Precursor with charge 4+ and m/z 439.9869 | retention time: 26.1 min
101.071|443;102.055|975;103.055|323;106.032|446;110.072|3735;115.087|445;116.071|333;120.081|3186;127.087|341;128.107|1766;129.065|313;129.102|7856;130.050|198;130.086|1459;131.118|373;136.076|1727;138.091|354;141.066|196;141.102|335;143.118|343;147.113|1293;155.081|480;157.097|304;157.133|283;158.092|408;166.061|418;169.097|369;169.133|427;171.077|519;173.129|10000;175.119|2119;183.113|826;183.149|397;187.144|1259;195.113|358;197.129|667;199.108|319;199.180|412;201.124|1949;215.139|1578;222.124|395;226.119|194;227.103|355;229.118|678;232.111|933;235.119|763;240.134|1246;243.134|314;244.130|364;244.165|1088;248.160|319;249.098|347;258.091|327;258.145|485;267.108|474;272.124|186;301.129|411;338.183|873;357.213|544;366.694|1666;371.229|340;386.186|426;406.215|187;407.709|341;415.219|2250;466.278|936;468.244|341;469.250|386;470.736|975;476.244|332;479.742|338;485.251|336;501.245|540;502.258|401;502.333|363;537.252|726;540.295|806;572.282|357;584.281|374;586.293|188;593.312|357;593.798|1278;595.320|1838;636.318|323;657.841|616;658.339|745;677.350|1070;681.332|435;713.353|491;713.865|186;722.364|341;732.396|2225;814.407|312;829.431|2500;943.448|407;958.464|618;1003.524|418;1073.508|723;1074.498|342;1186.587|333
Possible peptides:
  SIIEKLDEPHEKYR 99%
Mods: none | Chemical formula: C78H125N21O25 | Precursor mass error: +1.7 ppm | Matched intensity: 53% | Organism: Homo sapiens | Neutral mass: 1755.918 Da | Residues the ladder does not order: S1-I2
Matched peaks: 175.12 y1, 338.18 y2, 466.28 y3, 595.32 y4, 366.69 y5 2+, 829.43 y6, 415.22 y6 2+, 958.46 y7, 479.74 y7 2+, 1073.51 y8, 537.25 y8 2+, 1186.59 y9, 593.80 y9 2+, 657.84 y10 2+, 722.36 y11 2+, 201.12 b2, 158.09 y1-NH3, 406.22 y6-H2O 2+, 470.74 y7-H2O 2+, 713.35 y11-H2O 2+, 183.11 b2-H2O, 173.13 a2, 199.11 int(EP-CO), 215.14 int(IE-CO), 227.10 int(EP), 229.12 int(LD), 235.12 int(PH), 240.13 int(EK-H2O), 243.13 int(IE), 249.10 int(HE-H2O), 258.15 int(EK), 267.11 int(HE), 357.21 int(KLD), 371.23 int(IEK), 102.06 imm. E, 110.07 imm. H, 136.08 imm. Y, 658.34 y10 2+ isotope

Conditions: In terms of species, the sample is from Homo sapiens. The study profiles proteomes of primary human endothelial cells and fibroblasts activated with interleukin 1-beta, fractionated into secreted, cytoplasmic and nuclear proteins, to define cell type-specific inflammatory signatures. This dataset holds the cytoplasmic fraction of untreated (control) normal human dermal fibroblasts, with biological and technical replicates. The digesting enzyme was trypsin. Fragmented using HCD.